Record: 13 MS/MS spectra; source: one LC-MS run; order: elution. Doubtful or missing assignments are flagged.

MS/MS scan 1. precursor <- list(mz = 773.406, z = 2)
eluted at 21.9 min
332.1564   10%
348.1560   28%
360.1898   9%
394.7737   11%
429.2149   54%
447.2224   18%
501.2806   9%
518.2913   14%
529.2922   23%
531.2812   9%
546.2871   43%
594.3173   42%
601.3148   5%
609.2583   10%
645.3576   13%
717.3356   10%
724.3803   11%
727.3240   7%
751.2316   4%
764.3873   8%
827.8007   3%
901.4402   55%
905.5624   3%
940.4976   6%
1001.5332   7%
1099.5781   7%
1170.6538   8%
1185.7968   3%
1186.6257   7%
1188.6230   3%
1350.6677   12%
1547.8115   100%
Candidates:
1. VPYSVVKGDNNTPR | 90%
Explained intensity: 47%
Fragment matches:
m/z 348.1560: internal PYS
m/z 360.1898: b3
m/z 429.2149: b4-H2O
m/z 447.2224: b4
m/z 518.2913: a5
m/z 546.2871: b5
m/z 601.3148: y5
m/z 645.3576: b6
m/z 764.3873: parent-H2O²⁺
m/z 901.4402: y8
m/z 1099.5781: y10
m/z 1186.6257: y11

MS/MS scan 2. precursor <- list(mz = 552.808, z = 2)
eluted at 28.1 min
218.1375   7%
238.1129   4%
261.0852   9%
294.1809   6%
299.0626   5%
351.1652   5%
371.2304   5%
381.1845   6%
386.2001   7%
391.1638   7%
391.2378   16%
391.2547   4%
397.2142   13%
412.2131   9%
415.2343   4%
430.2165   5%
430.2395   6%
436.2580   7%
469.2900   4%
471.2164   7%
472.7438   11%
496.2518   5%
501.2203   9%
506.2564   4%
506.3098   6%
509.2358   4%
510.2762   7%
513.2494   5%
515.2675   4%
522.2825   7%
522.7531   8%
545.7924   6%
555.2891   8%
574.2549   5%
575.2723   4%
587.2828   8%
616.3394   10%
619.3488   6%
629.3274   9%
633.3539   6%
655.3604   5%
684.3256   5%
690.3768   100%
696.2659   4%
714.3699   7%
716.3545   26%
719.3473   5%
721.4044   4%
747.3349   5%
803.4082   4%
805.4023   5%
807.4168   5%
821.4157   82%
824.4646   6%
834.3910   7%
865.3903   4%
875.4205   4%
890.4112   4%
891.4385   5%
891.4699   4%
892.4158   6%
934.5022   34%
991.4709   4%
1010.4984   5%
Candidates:
1. AVIMGQTGVTK | 90%
Explained intensity: 39%
Fragment matches:
m/z 386.2001: internal QTGV
m/z 415.2343: b4
m/z 633.3539: y6
m/z 690.3768: y7
m/z 803.4082: y8-H2O
m/z 821.4157: y8
m/z 934.5022: y9

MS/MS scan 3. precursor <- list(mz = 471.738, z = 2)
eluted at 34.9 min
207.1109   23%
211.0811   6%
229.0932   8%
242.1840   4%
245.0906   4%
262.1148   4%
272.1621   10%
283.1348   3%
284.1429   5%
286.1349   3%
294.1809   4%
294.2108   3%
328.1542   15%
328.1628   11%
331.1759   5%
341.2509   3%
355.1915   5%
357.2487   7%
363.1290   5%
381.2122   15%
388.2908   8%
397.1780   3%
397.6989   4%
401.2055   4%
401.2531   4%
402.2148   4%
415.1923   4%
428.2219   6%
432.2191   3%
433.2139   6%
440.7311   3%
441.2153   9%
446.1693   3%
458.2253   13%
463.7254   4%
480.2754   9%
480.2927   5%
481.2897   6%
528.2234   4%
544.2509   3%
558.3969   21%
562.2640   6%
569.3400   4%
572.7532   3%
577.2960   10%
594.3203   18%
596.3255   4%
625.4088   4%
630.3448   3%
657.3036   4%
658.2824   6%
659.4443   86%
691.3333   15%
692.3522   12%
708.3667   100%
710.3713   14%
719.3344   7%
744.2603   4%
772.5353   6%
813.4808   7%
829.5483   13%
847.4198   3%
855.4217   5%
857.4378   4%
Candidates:
1. SFNNVSFK | 99%
Explained intensity: 38%
Fragment matches:
m/z 207.1109: a2
m/z 294.1809: y2
m/z 328.1628: internal NNV
m/z 381.2122: y3
m/z 415.1923: internal NNVS
m/z 428.2219: y7²⁺
m/z 446.1693: b4-NH3
m/z 480.2754: y4
m/z 544.2509: b5-H2O
m/z 562.2640: b5
m/z 577.2960: y5-NH3
m/z 594.3203: y5
m/z 691.3333: y6-NH3
m/z 708.3667: y6
m/z 855.4217: y7

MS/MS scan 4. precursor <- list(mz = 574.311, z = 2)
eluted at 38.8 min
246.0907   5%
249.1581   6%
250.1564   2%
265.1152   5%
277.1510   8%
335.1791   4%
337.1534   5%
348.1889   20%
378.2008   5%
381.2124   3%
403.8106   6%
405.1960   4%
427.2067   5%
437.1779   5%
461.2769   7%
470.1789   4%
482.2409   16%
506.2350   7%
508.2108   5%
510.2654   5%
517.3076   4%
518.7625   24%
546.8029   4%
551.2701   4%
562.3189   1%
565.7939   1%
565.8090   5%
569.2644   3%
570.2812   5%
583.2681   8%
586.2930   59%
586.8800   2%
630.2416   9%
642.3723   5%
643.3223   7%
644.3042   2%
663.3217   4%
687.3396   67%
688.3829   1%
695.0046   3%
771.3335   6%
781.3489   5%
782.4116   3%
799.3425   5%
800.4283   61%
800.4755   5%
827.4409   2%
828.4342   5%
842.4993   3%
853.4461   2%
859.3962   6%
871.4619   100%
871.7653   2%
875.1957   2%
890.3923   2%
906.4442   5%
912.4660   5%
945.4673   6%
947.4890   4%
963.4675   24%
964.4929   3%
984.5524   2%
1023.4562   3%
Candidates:
1. YIALTPEANR | 99%
Explained intensity: 56%
Fragment matches:
m/z 249.1581: a2
m/z 277.1510: b2
m/z 348.1889: b3
m/z 461.2769: b4
m/z 562.3189: b5
m/z 565.7939: parent-NH3²⁺
m/z 569.2644: y5-NH3
m/z 586.2930: y5
m/z 687.3396: y6
m/z 782.4116: y7-H2O
m/z 800.4283: y7
m/z 853.4461: y8-H2O
m/z 871.4619: y8
m/z 984.5524: y9

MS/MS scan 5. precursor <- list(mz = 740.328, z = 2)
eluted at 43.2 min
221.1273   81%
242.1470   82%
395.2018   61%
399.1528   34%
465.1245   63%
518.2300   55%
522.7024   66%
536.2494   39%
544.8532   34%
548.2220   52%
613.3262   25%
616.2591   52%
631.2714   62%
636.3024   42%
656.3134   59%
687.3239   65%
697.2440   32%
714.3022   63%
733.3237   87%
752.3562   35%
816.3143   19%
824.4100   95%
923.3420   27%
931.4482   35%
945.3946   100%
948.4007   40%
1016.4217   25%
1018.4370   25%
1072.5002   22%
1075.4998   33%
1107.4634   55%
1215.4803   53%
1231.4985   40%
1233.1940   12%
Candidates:
1. TFTNAEC(cam)NFGYR | 90%
Explained intensity: 17%
Fragment matches:
m/z 221.1273: a2
m/z 395.2018: y3
m/z 616.2591: y10²⁺
m/z 656.3134: y5
m/z 1016.4217: y8

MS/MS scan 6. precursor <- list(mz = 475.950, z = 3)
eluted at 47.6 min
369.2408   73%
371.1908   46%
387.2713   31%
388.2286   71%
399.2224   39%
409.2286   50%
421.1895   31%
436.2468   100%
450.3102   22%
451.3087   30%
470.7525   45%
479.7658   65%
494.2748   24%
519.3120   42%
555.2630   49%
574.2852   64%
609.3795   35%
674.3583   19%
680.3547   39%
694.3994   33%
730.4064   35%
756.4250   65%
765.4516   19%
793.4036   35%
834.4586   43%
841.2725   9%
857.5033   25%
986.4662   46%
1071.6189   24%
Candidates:
1. QIIISPEQIKEK | 45%
2. QILISPEQIKEK | 45%
I/L variants: identical fragment masses.
Fragment matches, taking the likeliest candidate:
m/z 371.1908: internal EQI
m/z 436.2468: y7²⁺
m/z 450.3102: b4-H2O
m/z 470.7525: y8-H2O²⁺
m/z 479.7658: y8²⁺
m/z 756.4250: y6-H2O
m/z 1071.6189: y9

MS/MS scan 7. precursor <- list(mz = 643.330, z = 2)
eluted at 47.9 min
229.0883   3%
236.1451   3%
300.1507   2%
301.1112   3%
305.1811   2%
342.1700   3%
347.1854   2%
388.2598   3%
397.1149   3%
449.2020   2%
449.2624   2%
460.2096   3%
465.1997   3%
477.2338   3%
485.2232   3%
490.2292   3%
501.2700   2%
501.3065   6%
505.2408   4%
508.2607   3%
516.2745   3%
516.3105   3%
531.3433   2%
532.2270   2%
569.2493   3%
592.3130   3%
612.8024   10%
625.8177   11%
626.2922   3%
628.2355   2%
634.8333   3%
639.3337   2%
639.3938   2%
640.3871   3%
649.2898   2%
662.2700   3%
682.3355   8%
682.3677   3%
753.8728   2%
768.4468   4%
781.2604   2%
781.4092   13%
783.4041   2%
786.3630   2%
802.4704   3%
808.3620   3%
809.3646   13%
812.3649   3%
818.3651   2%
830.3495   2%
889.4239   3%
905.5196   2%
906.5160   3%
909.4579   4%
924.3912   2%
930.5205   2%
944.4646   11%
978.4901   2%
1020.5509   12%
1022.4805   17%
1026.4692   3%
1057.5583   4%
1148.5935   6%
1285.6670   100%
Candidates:
1. NNLYVYDVASK | 90%
Explained intensity: 13%
Fragment matches:
m/z 305.1811: y3
m/z 501.2700: y5-H2O
m/z 505.2408: b4
m/z 682.3355: y6
m/z 781.4092: y7
m/z 944.4646: y8
m/z 1057.5583: y9

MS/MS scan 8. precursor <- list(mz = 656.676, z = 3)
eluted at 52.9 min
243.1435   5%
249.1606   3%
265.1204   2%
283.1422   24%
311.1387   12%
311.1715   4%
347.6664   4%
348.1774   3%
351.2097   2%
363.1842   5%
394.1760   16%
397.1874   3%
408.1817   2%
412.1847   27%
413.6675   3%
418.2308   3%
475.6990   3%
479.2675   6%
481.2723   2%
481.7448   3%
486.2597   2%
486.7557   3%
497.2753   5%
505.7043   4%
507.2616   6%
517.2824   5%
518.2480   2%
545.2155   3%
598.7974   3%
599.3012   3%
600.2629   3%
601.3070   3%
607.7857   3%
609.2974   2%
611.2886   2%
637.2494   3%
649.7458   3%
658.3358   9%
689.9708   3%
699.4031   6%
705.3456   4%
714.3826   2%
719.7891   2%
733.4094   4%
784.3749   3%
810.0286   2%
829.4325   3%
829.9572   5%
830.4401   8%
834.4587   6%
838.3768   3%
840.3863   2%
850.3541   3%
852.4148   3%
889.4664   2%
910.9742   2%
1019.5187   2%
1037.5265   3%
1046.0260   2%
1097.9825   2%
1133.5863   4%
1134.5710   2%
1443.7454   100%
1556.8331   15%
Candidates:
1. FYTIPVNGGNATEIKDTK | 99%
Explained intensity: 61%
Fragment matches:
m/z 265.1204: internal YT
m/z 283.1422: a2
m/z 311.1387: b2
m/z 311.1715: internal PVN
m/z 363.1842: y3
m/z 394.1760: b3-H2O
m/z 412.1847: b3
m/z 486.2597: internal EIKD
m/z 507.2616: b4-H2O
m/z 733.4094: y6
m/z 829.4325: y16²⁺
m/z 834.4587: y7
m/z 852.4148: b16-NH3²⁺
m/z 910.9742: y17²⁺
m/z 1019.5187: y9
m/z 1133.5863: y11
m/z 1134.5710: b11
m/z 1443.7454: y14
m/z 1556.8331: y15

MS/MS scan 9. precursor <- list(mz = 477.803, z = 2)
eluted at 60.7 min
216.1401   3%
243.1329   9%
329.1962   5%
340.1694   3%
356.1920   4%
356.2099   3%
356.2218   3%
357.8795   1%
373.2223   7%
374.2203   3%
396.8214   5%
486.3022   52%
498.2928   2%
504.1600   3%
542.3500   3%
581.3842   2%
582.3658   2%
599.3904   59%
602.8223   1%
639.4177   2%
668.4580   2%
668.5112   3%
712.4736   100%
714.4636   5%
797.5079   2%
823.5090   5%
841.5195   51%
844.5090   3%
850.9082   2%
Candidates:
1. IEIILTPR | 99%
Explained intensity: 85%
Fragment matches:
m/z 243.1329: b2
m/z 356.1920: y3-NH3
m/z 356.2218: b3
m/z 373.2223: y3
m/z 486.3022: y4
m/z 581.3842: y5-H2O
m/z 582.3658: y5-NH3
m/z 599.3904: y5
m/z 712.4736: y6
m/z 823.5090: y7-H2O
m/z 841.5195: y7

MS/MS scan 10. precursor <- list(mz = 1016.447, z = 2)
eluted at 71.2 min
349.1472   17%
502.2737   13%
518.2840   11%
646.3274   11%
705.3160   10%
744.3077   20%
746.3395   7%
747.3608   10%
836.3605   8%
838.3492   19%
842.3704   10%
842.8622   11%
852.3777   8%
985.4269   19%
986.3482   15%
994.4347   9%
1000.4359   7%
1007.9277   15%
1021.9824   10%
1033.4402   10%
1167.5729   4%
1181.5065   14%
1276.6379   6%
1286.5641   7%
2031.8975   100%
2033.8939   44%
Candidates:
1. AYNPVC(cam)FFGTEEDPETR | 90%
Explained intensity: 49%
Fragment matches:
m/z 349.1472: b3
m/z 705.3160: b6
m/z 744.3077: y12²⁺
m/z 746.3395: y6
m/z 842.3704: y14²⁺
m/z 852.3777: b7
m/z 1007.9277: parent-NH3²⁺
m/z 1033.4402: y9
m/z 1286.5641: b11
m/z 2031.8975: parent

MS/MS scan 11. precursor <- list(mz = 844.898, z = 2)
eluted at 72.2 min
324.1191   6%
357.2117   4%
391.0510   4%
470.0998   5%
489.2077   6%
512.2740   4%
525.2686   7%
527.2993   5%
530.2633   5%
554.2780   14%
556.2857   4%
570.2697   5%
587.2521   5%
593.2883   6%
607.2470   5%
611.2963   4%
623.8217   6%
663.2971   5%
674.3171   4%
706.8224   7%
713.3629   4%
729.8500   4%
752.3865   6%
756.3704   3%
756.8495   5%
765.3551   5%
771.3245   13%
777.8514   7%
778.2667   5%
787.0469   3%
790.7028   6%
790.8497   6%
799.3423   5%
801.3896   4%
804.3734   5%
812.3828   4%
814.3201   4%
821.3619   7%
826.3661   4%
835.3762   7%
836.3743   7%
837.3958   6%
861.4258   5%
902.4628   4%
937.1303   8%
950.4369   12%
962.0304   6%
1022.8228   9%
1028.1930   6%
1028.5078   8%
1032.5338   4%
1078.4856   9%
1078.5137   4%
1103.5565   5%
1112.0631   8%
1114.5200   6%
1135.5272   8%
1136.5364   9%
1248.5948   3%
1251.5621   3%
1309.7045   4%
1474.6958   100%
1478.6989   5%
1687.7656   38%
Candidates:
1. DVPEIGQFESPEWR | 90%
Explained intensity: 36%
Fragment matches:
m/z 554.2780: b5
m/z 570.2697: y4-NH3
m/z 593.2883: b6-H2O
m/z 611.2963: b6
m/z 674.3171: y5
m/z 836.3743: parent-NH3²⁺
m/z 950.4369: y7
m/z 1078.4856: y8
m/z 1135.5272: y9
m/z 1136.5364: y9 iso1
m/z 1248.5948: y10
m/z 1474.6958: y12

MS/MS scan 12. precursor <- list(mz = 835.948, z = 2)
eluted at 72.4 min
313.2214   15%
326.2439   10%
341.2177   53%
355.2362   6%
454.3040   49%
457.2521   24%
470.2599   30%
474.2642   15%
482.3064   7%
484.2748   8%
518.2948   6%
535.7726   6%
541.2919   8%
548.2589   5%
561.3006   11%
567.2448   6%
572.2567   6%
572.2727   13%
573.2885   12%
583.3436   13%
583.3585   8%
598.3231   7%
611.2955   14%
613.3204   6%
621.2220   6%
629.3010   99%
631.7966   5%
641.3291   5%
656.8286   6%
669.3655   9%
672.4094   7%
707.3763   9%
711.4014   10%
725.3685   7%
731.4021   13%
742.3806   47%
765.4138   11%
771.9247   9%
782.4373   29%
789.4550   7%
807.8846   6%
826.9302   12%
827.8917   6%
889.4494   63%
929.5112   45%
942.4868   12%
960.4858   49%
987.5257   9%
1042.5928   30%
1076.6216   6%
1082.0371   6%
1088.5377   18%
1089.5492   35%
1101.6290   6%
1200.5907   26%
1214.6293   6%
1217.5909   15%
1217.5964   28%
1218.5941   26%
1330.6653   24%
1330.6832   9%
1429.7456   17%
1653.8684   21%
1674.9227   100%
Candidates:
1. GAIVIEQAFLGDGPQR | 99%
Explained intensity: 61%
Fragment matches:
m/z 313.2214: a4
m/z 326.2439: internal IVI
m/z 341.2177: b4
m/z 454.3040: b5
m/z 457.2521: y4
m/z 470.2599: internal VIEQ
m/z 535.7726: y10-H2O²⁺
m/z 572.2727: y5
m/z 583.3436: b6
m/z 611.2955: y6-H2O
m/z 629.3010: y6
m/z 656.8286: y12-H2O²⁺
m/z 711.4014: b7
m/z 725.3685: y7-NH3
m/z 742.3806: y7
m/z 765.4138: b8-NH3
m/z 771.9247: y14²⁺
m/z 782.4373: b8
m/z 826.9302: parent-H2O²⁺
m/z 889.4494: y8
m/z 929.5112: b9
m/z 942.4868: y9-H2O
m/z 960.4858: y9
m/z 1042.5928: b10
m/z 1088.5377: y10
m/z 1214.6293: b12
m/z 1217.5909: y11
m/z 1330.6832: y12
m/z 1429.7456: y13

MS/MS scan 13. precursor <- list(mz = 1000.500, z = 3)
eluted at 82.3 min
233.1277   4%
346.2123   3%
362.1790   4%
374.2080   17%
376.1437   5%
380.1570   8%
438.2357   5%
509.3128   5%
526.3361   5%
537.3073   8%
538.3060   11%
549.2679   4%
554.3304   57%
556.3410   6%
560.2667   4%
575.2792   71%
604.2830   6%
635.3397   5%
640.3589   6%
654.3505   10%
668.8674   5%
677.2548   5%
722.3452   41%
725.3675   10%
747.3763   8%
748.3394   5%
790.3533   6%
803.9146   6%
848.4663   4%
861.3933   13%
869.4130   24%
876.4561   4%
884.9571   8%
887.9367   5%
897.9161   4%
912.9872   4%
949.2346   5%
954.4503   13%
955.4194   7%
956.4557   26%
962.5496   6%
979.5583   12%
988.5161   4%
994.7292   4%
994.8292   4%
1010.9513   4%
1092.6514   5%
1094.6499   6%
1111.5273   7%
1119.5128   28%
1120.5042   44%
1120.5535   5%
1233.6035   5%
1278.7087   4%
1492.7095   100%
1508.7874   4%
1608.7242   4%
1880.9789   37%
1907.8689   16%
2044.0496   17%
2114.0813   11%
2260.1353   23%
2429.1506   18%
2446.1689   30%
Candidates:
1. VGALNVPQSIIDAGGDPYIYSFFPESSR | 90%
Explained intensity: 71%
Fragment matches:
m/z 374.2080: internal PYI
m/z 438.2357: b5-NH3
m/z 526.3361: a6
m/z 537.3073: b6-NH3
m/z 554.3304: b6
m/z 560.2667: y9²⁺
m/z 575.2792: y5
m/z 654.3505: internal PQSIID
m/z 722.3452: y6
m/z 848.4663: b9-H2O
m/z 861.3933: y15²⁺
m/z 869.4130: y7
m/z 956.4557: y8
m/z 962.5496: b10-NH3
m/z 979.5583: b10
m/z 994.8292: parent-NH3³⁺
m/z 1010.9513: y18²⁺
m/z 1092.6514: b11
m/z 1119.5128: y9
m/z 1278.7087: b13
m/z 1492.7095: y12
m/z 1880.9789: b19
m/z 1907.8689: y17
m/z 2044.0496: b20
m/z 2114.0813: b21-NH3
m/z 2260.1353: b22-H2O
m/z 2429.1506: y22-NH3
m/z 2446.1689: y22

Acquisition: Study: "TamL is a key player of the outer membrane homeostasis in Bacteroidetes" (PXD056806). The biological material was derived from Flavobacterium johnsoniae. Sample details: medium: CYE medium. Proteolytic enzyme: trypsin. Instrument | timsTOF Pro.